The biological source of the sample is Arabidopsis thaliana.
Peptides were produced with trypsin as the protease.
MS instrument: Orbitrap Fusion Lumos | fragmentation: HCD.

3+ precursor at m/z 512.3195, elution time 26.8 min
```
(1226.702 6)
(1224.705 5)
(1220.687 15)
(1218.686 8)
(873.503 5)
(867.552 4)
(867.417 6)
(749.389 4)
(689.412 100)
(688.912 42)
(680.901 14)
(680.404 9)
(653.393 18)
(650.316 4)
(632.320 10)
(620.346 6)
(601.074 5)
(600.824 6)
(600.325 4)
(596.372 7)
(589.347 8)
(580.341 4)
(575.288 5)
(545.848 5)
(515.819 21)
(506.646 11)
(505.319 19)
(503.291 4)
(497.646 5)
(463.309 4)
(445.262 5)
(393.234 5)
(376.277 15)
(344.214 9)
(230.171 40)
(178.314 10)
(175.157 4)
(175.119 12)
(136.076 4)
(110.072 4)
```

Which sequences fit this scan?
- [TMT6plex]-NTIK[TMT6plex]DEK[TMT6plex] 0.99

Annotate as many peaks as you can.
376.277 y1, 505.319 y2, 620.346 y3, 545.848 y5++, 596.372 y6++, 344.214 b1, 445.262 b2, 515.819 b5++, 580.341 b6++, 506.646 precursor-NH3+++, 230.171 intact tag